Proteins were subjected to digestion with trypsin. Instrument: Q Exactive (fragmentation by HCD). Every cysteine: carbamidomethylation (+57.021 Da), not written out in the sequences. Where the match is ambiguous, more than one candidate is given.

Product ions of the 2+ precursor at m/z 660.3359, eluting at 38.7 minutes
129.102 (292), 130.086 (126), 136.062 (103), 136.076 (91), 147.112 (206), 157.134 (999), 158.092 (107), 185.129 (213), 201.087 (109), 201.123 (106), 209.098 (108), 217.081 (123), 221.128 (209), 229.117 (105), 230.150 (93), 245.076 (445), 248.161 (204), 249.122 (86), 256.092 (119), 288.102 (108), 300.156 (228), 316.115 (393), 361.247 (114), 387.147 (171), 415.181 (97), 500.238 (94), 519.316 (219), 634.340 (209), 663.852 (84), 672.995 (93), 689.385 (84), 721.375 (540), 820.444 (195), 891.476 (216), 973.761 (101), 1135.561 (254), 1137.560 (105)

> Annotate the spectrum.
157.13 is a2+, 721.38 is y7+, 245.08 is internal-DE, 316.12 is internal-DEA, 129.10 is y1-H2O+, 1135.56 is y11+, 300.16 is b3+, 519.32 is y5+, 891.48 is y9+, 185.13 is b2+, 634.34 is y6+, 147.11 is y1+, 248.16 is y2+, 820.44 is y8+, 130.09 is y1-NH3+, 217.08 is internal-DE-CO, 361.25 is y3+, 201.09 is internal-EA, 201.12 is internal-ID-CO, 229.12 is internal-ID, 415.18 is internal-DEAV, 500.24 is b5+, 230.15 is y2-H2O+

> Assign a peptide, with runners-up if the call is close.
AIDEAVSN(+0.98)GTITK (prob. 99%)

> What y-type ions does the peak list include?
y1, y2, y3, y5, y6, y7, y8, y9 and y11.

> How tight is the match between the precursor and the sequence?
Calculated m/z 660.3381 implies an error of -3.3 ppm.